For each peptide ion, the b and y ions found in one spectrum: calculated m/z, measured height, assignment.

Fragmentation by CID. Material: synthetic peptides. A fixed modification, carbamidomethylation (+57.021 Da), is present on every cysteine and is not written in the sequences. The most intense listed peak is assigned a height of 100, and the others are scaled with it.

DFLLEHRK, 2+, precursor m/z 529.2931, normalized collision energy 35
263.10 19 b(2)
285.16 3 y(4)++
303.21 10 y(2)
341.70 9 y(5)++
376.19 15 b(3)
378.19 1 b(6)++
398.25 22 y(6)++
440.27 26 y(3)
456.24 11 b(7)++
471.78 100 y(7)++
489.27 6 b(4)
569.32 26 y(4)
618.31 6 b(5)
682.40 29 y(5)
755.37 4 b(6)
795.48 9 y(6)
911.47 10 b(7)
942.55 1 y(7)

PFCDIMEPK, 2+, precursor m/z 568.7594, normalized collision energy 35
244.17 32 y(2)
245.13 19 b(2)
309.17 1 y(5)++
373.21 5 y(3)
405.16 12 b(3)
446.70 2 y(7)++
504.25 11 y(4)
520.19 24 b(4)
520.23 24 y(8)++
617.33 16 y(5)
633.27 11 b(5)
732.36 24 y(6)
764.31 11 b(6)
892.39 100 y(7)
893.35 73 b(7)
990.41 1 b(8)
1039.46 24 y(8)

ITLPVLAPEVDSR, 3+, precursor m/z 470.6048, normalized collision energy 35
175.12 2 y(1)
189.09 1 y(3)++
215.14 1 b(2)
238.63 1 y(4)++
262.15 1 y(2)
303.15 1 y(5)++
328.22 1 b(3)
351.67 100 y(6)++
377.18 5 y(3)
387.19 29 y(7)++
425.28 4 b(4)
476.25 2 y(4)
524.34 3 b(5)
541.80 6 y(10)++
598.34 6 y(11)++
605.29 3 y(5)
637.43 18 b(6)
648.86 1 y(12)++
702.34 15 y(6)
708.47 19 b(7)
773.38 2 y(7)
886.46 1 y(8)
934.56 1 b(9)
1082.58 1 y(10)

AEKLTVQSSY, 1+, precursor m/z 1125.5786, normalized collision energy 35
329.18 2 b(3)
356.15 1 y(3)
442.27 30 b(4)
484.20 9 y(4)
543.31 19 b(5)
583.27 4 y(5)
642.38 100 b(6)
684.32 9 y(6)
770.44 59 b(7)
797.40 10 y(7)
857.47 58 b(8)
925.50 53 y(8)
944.50 96 b(9)
1054.54 4 y(9)

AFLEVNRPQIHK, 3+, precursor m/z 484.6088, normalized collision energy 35
147.11 1 y(1)
199.13 1 y(3)++
219.11 10 b(2)
263.16 1 y(4)++
284.17 1 y(2)
311.69 1 y(5)++
332.20 4 b(3)
389.74 1 y(6)++
397.26 1 y(3)
415.73 1 b(7)++
446.76 6 y(7)++
461.24 7 b(4)
464.26 1 b(8)++
496.29 13 y(8)++
525.31 1 y(4)
528.29 1 b(9)++
560.81 36 y(9)++
617.36 100 y(10)++
622.37 1 y(5)
653.36 1 b(11)++
674.35 1 b(6)
690.89 3 y(11)++
778.47 1 y(6)
830.45 1 b(7)
991.58 1 y(8)

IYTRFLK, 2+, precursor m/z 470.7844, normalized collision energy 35
147.11 9 y(1)
260.20 5 y(2)
277.15 12 b(2)
332.71 6 y(5)++
341.19 1 b(5)++
378.20 2 b(3)
397.73 2 b(6)++
407.27 4 y(3)
414.24 27 y(6)++
534.30 5 b(4)
563.37 5 y(4)
664.41 100 y(5)
681.37 11 b(5)
794.46 65 b(6)
827.48 28 y(6)

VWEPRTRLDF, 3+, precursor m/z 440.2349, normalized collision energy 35
166.09 1 y(1)
281.11 1 y(2)
286.15 22 b(2)
326.18 1 y(5)++
334.68 1 b(5)++
385.20 5 b(6)++
394.20 1 y(3)
404.23 1 y(6)++
415.20 11 b(3)
452.75 85 y(7)++
463.25 1 b(7)++
512.25 1 b(4)
517.27 100 y(8)++
519.80 1 b(8)++
577.31 3 b(9)++
610.31 93 y(9)++
651.35 1 y(5)
668.35 1 b(5)

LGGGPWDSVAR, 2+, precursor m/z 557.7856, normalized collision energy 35
171.11 4 b(2)
175.12 7 y(1)
228.13 5 b(3)
246.16 15 y(2)
274.15 1 y(5)++
285.16 12 b(4)
345.22 9 y(3)
367.19 1 y(6)++
382.21 2 b(5)
415.71 100 y(7)++
432.26 46 y(4)
444.22 22 y(8)++
472.73 49 y(9)++
501.24 36 y(10)++
547.28 48 y(5)
568.29 7 b(6)
683.31 15 b(7)
733.36 19 y(6)
770.35 4 b(8)
830.42 69 y(7)
869.42 6 b(9)
887.44 18 y(8)
940.45 6 b(10)
944.46 26 y(9)
1001.48 34 y(10)

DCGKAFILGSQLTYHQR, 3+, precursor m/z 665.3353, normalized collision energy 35
220.62 2 y(3)++
231.09 1 b(4)++
276.06 14 b(2)
302.15 5 y(4)++
303.18 20 y(2)
333.09 7 b(3)
340.15 5 b(6)++
352.68 9 y(5)++
396.69 6 b(7)++
409.22 22 y(6)++
440.24 37 y(3)
453.23 13 b(8)++
461.18 9 b(4)
473.25 15 y(7)++
481.74 15 b(9)++
525.26 14 b(10)++
532.22 28 b(5)
545.28 43 y(9)++
589.29 24 b(11)++
601.82 60 y(10)++
603.30 77 y(4)
645.83 86 b(12)++
679.29 18 b(6)
696.35 14 b(13)++
704.35 100 y(5)
731.89 26 y(12)++
767.41 93 y(13)++
792.37 50 b(7)
817.43 58 y(6)
831.46 28 y(14)++
846.41 42 b(15)++
859.97 92 y(15)++
905.45 41 b(8)
910.44 35 b(16)++
939.99 13 y(16)++
945.49 21 y(7)
962.48 17 b(9)
1032.52 10 y(8)
1049.51 13 b(10)
1089.54 18 y(9)
1177.57 9 b(11)
1202.63 6 y(10)
1290.65 2 b(12)
1315.71 1 y(11)
1391.70 1 b(13)
1554.76 2 b(14)

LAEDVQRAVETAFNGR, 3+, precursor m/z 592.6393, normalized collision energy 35
175.12 1 y(1)
185.13 4 b(2)
232.14 2 y(2)
247.13 1 y(4)++
282.65 1 y(5)++
314.17 2 b(3)
333.17 3 y(6)++
346.18 7 y(3)
397.69 5 y(7)++
406.72 4 b(7)++
429.20 4 b(4)
442.24 14 b(8)++
447.23 3 y(8)++
482.75 3 y(9)++
491.77 39 b(9)++
493.25 100 y(4)
528.27 8 b(5)
556.29 19 b(10)++
560.80 9 y(10)++
564.29 34 y(5)
606.81 22 b(11)++
624.83 7 y(11)++
642.33 64 b(12)++
656.33 2 b(6)
665.34 26 y(6)
674.36 5 y(12)++
715.87 4 b(13)++
731.87 5 y(13)++
772.89 5 b(14)++
794.38 32 y(7)
796.39 39 y(14)++
801.40 2 b(15)++
812.43 2 b(7)
831.91 6 y(15)++
883.46 9 b(8)
893.45 2 y(8)
964.48 1 y(9)
982.53 7 b(9)
1111.57 2 b(10)
1212.62 1 b(11)
1283.66 1 b(12)

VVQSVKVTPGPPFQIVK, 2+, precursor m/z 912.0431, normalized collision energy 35
327.20 2 b(3)
359.27 2 y(3)
414.23 6 b(4)
421.26 1 b(8)++
443.26 2 y(8)++
487.32 2 y(4)
498.30 1 b(10)++
513.30 9 b(5)
542.31 2 y(10)++
546.82 1 b(11)++
595.35 5 b(12)++
634.39 4 y(5)
641.40 4 b(6)
668.88 3 b(13)++
705.43 4 y(13)++
731.45 4 y(6)
732.91 6 b(14)++
740.47 40 b(7)
748.95 9 y(14)++
789.46 9 b(15)++
812.97 11 y(15)++
828.50 14 y(7)
838.99 11 b(16)++
841.51 55 b(8)
862.51 4 y(16)++
885.52 19 y(8)
938.57 2 b(9)
982.57 100 y(9)
995.59 7 b(10)
1083.62 57 y(10)
1092.64 1 b(11)
1182.69 39 y(11)
1189.69 2 b(12)
1310.78 37 y(12)
1336.76 3 b(13)
1409.85 5 y(13)
1464.82 3 b(14)
1496.88 5 y(14)
1577.91 5 b(15)
1624.94 1 y(15)
1676.97 3 b(16)